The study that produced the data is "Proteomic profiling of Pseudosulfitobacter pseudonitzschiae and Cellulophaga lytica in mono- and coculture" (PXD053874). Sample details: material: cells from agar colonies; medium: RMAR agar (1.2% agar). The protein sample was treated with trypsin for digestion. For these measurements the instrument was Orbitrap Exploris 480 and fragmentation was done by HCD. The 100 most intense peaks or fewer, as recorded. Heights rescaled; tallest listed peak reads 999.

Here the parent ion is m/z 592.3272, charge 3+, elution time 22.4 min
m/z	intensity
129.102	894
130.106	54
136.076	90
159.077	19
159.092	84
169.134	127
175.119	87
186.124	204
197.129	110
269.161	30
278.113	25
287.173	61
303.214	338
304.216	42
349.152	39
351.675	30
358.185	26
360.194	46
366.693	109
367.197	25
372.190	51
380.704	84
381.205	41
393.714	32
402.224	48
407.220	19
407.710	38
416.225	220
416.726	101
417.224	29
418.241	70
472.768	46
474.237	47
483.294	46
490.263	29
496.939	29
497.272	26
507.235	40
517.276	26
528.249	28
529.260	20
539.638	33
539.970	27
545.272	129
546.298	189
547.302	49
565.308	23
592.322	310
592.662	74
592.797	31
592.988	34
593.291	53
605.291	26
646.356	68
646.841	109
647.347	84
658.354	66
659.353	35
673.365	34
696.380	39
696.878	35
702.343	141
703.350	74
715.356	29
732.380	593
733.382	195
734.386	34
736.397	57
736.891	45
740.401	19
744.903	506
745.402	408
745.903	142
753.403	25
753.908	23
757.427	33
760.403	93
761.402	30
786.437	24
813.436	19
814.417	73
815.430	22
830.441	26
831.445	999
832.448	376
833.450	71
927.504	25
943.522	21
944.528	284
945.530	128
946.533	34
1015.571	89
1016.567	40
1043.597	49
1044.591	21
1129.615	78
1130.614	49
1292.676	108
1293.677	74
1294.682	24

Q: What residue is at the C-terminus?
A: Arginine (R)

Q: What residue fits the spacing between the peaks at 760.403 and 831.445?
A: The gap equals 71.042 and corresponds to alanine (A), which has a residue mass of 71.037.

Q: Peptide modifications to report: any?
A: No, none.

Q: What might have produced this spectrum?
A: TGKPVYNAIVWQDKR
Match probability: 99%

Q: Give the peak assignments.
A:
- immonium Y, 136.076
- b2+, 159.077
- immonium W, 159.092
- int. PV-CO, 169.134
- y1+, 175.119
- int. GK, 186.124
- int. PV, 197.129
- b3-H2O+, 269.161
- int. YN, 278.113
- b3+, 287.173
- y2+, 303.214
- y2+ iso1, 304.216
- int. YNA, 349.152
- y5-NH3++, 358.185
- int. PVY, 360.194
- y5++, 366.693
- y5++ iso1, 367.197
- b7-NH3++, 372.190
- b7++, 380.704
- b7++ iso1, 381.205
- b8-H2O++, 407.220
- b8-NH3++, 407.710
- b8++, 416.225
- b8++ iso1, 416.726
- b8++ iso2, 417.224
- y3+, 418.241
- b9++, 472.768
- int. PVYN, 474.237
- b5+, 483.294
- y12+++, 496.939
- y12+++ iso1, 497.272
- y13+++, 539.638
- y13+++ iso1, 539.970
- int. PVYNA, 545.272
- y4+, 546.298
- y4+ iso1, 547.302
- y9++, 565.308
- prec+++, 592.322
- prec+++ iso1, 592.662
- b6+, 646.356
- y10++, 646.841
- y10++ iso1, 647.347
- int. PVYNAI, 658.354
- int. PVYNAI iso1, 659.353
- y11++, 696.380
- y11++ iso1, 696.878
- y5-NH3+, 715.356
- y5+, 732.380
- y5+ iso1, 733.382
- y5+ iso2, 734.386
- y12-NH3++, 736.397
- y12++, 744.903
- y12++ iso1, 745.402
- y12++ iso2, 745.903
- b7+, 760.403
- b7+ iso1, 761.402
- b8-H2O+, 813.436
- b8-NH3+, 814.417
- b8+, 831.445
- b8+ iso1, 832.448
- b8+ iso2, 833.450
- b9-NH3+, 927.504
- b9+, 944.528
- b9+ iso1, 945.530
- b9+ iso2, 946.533
- y8+, 1015.571
- y8+ iso1, 1016.567
- b10+, 1043.597
- b10+ iso1, 1044.591
- y9+, 1129.615
- y9+ iso1, 1130.614
- y10+, 1292.676
- y10+ iso1, 1293.677
- y10+ iso2, 1294.682